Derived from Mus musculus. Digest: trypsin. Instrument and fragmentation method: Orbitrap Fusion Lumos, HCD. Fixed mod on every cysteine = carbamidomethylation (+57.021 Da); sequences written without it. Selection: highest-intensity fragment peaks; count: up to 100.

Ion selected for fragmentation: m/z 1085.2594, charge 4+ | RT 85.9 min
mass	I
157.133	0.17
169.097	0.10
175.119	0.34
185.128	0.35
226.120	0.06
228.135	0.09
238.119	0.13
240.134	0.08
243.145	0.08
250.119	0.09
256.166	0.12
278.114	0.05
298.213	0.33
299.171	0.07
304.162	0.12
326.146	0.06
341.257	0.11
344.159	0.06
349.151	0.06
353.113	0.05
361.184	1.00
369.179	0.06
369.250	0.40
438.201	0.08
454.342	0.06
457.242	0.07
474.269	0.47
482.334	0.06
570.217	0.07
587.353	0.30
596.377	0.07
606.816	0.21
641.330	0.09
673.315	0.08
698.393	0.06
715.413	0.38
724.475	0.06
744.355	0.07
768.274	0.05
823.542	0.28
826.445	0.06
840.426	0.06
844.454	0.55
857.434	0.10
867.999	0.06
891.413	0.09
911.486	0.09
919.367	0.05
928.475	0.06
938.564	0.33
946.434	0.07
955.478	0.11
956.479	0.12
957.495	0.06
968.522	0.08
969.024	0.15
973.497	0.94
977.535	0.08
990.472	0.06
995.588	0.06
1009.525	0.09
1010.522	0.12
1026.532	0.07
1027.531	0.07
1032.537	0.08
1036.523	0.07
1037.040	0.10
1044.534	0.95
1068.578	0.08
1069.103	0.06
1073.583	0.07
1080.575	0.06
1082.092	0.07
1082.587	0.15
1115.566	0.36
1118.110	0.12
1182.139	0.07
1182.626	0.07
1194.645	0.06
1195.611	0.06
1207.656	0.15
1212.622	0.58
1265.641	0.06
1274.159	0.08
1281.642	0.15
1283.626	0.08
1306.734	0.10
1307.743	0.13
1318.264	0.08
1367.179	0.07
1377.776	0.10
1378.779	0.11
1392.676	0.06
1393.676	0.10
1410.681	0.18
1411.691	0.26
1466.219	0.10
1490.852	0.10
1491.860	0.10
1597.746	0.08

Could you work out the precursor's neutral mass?
Take the m/z, subtract 1.00728, multiply what remains by 4, and you get 4337.008 Da.

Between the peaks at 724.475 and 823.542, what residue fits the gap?
The peaks are 99.067 apart, matching valine (V) with residue mass 99.068.

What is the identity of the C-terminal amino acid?
Arginine [R].

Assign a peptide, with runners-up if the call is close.
  IALALNKVDGPDVALKDSDQVAQS(+79.97)DGEES(+79.97)PAAEEQLLGER (confidence 0.98)

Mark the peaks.
361.184: y3; 1044.534: y9; 973.497: y8; 1212.622: y11; 844.454: y7; 474.269: y4; 369.250: b4; 715.413: y6; 1115.566: y10; 185.128: b2; 175.119: y1; 938.564: b9; 298.213: b3; 587.353: y5; 823.542: b8; 1411.691: y13-H3PO4+i; 606.816: y11(2+); 1410.681: y13-H3PO4; 157.133: a2; 1207.656: b12; 969.024: b19(2+)+i; 1082.587: b21(2+)+i; 1281.642: y12-H3PO4; 1307.743: b13+i; 256.166: int ALA; 304.162: y2; 956.479: y8-NH3; 955.478: y8-H2O; 1378.779: b14+i; 341.257: a4; 1491.860: b15+i; 1306.734: b13; 1490.852: b15; 169.097: int PA; 1377.776: b14; 228.135: int LN; 641.330: y12-H3PO4(2+); 240.134: int PAA; 243.145: int NK; 968.522: b19(2+); 1027.531: y9-H2O+i; 1082.092: b21(2+); 1026.532: y9-H2O; 457.242: y4-NH3; 1073.583: b21-NH3(2+); 299.171: int ALN; 596.377: b6; 698.393: y6-NH3; 482.334: b5; 344.159: y3-NH3; 454.342: a5; 369.179: int VDGP; 724.475: b7; 826.445: y7-H2O; 995.588: b10; 1195.611: y11-NH3